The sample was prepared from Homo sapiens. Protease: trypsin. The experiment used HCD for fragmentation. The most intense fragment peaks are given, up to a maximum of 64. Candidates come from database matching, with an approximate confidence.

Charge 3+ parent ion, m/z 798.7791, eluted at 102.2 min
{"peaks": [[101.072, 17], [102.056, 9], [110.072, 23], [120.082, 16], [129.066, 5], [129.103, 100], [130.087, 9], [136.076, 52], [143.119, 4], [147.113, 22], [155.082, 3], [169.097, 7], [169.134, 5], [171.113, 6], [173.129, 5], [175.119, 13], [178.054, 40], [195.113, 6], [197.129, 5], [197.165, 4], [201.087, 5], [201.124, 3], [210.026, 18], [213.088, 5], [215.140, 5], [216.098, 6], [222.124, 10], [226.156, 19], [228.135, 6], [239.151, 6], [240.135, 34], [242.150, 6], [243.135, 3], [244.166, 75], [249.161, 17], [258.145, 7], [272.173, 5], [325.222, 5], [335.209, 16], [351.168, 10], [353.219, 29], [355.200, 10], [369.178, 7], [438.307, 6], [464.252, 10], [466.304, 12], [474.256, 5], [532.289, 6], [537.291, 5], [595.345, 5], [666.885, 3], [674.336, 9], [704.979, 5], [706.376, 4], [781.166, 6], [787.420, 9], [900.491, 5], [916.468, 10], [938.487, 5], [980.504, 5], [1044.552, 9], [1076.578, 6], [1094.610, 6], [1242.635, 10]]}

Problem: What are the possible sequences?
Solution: (-17.03)-QKLLEKIEEKQKELAETEPK, probability 99%

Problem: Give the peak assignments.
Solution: y(1)+ (147.113) | y(2)+ (244.166) | y(4)+ (474.256) | y(6)+ (674.336) | y(7)+ (787.420) | y(8)+ (916.468) | y(9)+ (1044.552) | y(15)++ (900.491) | b(2)+ (240.135) | b(3)+ (353.219) | b(4)+ (466.304) | b(5)+ (595.345) | b(9)+ (1094.610) | y(1)-H2O+ (129.103) | y(1)-NH3+ (130.087) | y(2)-H2O+ (226.156) | y(3)-H2O+ (355.200) | y(12)-H2O++ (706.376) | b(2)-H2O+ (222.124) | b(3)-H2O+ (335.209) | b(11)-H2O++ (666.885) | a(3)+ (325.222) | a(4)+ (438.307) | imm(Q) (101.072) | imm(E) (102.056)